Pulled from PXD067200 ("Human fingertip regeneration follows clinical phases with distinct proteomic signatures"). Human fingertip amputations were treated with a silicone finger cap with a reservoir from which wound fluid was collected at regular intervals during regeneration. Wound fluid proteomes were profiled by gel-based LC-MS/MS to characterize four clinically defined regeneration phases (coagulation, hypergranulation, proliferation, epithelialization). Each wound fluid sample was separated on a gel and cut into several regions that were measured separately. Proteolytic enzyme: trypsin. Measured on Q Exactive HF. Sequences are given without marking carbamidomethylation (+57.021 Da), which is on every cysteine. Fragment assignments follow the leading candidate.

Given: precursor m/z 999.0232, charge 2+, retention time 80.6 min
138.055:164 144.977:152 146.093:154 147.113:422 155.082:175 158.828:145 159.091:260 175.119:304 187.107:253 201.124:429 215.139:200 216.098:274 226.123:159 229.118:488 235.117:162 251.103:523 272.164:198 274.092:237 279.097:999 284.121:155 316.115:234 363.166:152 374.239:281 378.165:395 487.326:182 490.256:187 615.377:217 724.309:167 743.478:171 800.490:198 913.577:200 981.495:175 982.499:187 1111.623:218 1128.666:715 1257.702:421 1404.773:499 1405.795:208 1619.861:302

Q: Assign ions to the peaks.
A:
| m/z | ion |
|---|---|
| 147.113 | y1 |
| 187.107 | VS internal |
| 216.098 | SQ internal |
| 251.103 | a2 |
| 279.097 | b2 |
| 363.166 | SQF internal |
| 374.239 | y3 |
| 378.165 | b3 |
| 487.326 | y4 |
| 615.377 | y5 |
| 743.478 | y6 |
| 800.490 | y7 |
| 913.577 | y8 |
| 1111.623 | y11-NH3 |
| 1128.666 | y11 |
| 1257.702 | y12 |
| 1404.773 | y13 |
| 1619.861 | y15 |

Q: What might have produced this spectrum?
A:
* DYVSQFEGSALGKQLNLK (prob. 99%)